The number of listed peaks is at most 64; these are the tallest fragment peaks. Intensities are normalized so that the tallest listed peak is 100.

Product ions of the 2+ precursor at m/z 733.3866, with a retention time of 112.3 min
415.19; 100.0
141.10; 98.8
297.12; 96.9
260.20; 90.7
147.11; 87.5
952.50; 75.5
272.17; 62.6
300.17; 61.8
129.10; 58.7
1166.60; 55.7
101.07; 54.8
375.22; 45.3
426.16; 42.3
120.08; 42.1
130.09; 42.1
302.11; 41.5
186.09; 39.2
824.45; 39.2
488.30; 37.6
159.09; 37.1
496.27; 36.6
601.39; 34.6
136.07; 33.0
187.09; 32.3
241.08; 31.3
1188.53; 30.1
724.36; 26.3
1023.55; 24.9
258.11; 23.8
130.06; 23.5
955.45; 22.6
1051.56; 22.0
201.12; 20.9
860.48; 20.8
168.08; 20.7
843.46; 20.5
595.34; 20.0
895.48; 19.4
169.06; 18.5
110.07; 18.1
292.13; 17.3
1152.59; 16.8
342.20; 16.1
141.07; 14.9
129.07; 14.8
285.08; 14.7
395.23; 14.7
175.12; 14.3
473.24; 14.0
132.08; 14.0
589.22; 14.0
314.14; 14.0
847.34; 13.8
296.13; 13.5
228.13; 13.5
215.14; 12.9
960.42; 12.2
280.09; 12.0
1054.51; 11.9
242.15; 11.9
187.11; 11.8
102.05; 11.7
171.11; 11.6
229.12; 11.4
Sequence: LWDVGAGTAVTTFK 99%
Formula: C68H104N16O20
Precursor mass error: -1.8 ppm
Explained intensity: 41%
Cleavages seen: 9 of 13
Protein: WD repeat domain 1 (WDR1, A0A671UFB5)
Position in protein: 261-274
Measured neutral mass: 1464.759 Da
Stretches of unproven order: L1-W2, G7-A9, T12-F13
Explained peaks:
120.08,immonium F
129.10,y1-18
130.09,y1-17
147.11,y1
159.09,immonium W
186.09,int(GAG)
228.13,int(VGA)
272.17,a2
300.17,b2
395.23,y3
415.19,b3
496.27,y4
595.34,y5
824.45,y8
895.48,y9
952.50,y10
1051.56,y11
1166.60,y12

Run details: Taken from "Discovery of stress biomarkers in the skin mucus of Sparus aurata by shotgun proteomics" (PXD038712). Sample: Sparus aurata. The sample: material: skin mucus; treatment: repeated net-handling. Enzyme: trypsin. The spectra were recorded on Q Exactive.